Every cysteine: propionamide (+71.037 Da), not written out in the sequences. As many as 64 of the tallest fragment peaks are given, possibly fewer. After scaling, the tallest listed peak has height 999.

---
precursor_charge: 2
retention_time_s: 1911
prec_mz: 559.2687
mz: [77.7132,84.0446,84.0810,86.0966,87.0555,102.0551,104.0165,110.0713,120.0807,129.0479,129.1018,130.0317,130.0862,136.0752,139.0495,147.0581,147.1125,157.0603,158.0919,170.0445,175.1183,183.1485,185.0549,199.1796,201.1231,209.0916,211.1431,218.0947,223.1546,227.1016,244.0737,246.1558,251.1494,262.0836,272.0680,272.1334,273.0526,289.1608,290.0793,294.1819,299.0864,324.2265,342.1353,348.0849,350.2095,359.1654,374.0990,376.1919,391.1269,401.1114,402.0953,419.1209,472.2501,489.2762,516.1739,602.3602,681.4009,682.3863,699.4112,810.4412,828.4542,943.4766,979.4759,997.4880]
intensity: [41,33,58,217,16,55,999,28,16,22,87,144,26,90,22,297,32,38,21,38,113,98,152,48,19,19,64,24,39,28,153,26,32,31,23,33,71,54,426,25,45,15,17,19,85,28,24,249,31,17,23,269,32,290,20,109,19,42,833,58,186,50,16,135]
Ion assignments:
immonium E-H2O: 84.0446
immonium L/I: 86.0966
immonium N: 87.0555
immonium E: 102.0551
a1: 147.0581
y1-NH3: 158.0919
y1: 175.1183
PI-CO internal: 183.1485
LS internal: 201.1231
EP-H2O internal: 209.0916
PI internal: 211.1431
EP internal: 227.1016
a2: 262.0836
b2-H2O: 272.0680
y2-NH3: 272.1334
y2: 289.1608
b2: 290.0793
PIL internal: 324.2265
y6^2: 350.2095
y3-NH3: 359.1654
y3: 376.1919
a3: 391.1269
b3-H2O: 401.1114
b3: 419.1209
y4: 489.2762
b4: 516.1739
y5: 602.3602
y6-H2O: 681.4009
y6-NH3: 682.3863
y6: 699.4112
y7-H2O: 810.4412
y7: 828.4542
y8: 943.4766
ID: CDEPILSNR - 0.99
Formula: C45H76N14O17S
Theoretical neutral mass: 1116.5234 Da
Precursor error: -0.5 ppm
Backbone bonds with an ion: 8 of 8
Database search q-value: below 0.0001
Taxon: Homo sapiens

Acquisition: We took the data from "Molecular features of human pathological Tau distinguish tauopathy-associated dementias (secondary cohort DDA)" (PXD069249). This one is from Homo sapiens. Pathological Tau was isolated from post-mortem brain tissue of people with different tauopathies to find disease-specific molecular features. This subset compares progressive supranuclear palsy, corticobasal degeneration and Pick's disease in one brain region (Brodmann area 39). Sample details: material: brain tissue, Brodmann area 39; extract: sarkosyl-insoluble fraction; clinical group: corticobasal degeneration. The digest was prepared with trypsin. Recorded with HCD fragmentation (instrument: Q Exactive HF).